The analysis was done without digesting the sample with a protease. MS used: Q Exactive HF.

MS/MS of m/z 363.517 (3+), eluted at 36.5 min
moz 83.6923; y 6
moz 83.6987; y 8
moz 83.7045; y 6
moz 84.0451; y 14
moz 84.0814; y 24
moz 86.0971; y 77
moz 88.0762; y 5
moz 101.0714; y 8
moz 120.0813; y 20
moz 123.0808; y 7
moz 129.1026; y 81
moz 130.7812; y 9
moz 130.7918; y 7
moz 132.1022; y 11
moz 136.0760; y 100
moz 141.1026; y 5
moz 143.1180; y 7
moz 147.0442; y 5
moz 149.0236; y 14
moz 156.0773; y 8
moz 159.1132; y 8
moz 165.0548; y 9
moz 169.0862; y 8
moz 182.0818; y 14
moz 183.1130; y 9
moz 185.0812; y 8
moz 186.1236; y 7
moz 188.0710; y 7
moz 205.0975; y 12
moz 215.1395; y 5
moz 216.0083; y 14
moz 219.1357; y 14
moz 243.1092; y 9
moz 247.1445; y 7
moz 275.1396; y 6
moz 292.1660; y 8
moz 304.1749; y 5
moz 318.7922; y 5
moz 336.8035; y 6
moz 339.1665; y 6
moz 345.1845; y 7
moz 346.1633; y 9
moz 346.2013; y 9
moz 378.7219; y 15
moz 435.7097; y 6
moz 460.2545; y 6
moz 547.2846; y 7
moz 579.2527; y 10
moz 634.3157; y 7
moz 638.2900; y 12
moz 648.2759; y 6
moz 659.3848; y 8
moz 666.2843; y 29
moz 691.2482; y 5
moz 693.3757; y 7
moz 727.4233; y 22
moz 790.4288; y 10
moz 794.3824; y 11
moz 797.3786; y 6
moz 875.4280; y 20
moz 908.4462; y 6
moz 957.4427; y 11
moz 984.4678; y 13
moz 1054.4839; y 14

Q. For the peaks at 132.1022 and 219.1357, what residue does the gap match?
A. A difference of 87.0335 is observed; it matches serine (S), residue mass 87.0320.

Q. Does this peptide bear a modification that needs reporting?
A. No modification to report.

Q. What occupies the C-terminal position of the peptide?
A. Leucine or isoleucine [L/I].

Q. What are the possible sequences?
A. YKYSGRDSL
ID confidence: confident, 99%

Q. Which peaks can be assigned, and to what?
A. 132.1022 (y1), 219.1357 (y2), 547.2846 (y5), 634.3157 (y6), 797.3786 (y7), 292.1660 (b2), 435.7097 (b7 2+), 957.4427 (b8), 908.4462 (y8-NH3), 275.1396 (b2-NH3), 84.0814 (K-NH3 immonium), 86.0971 (L/I immonium), 136.0760 (Y immonium)

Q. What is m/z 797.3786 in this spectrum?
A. It is y7 at m/z 797.3786: the last 7 residues (YSGRDSL), charge 1+.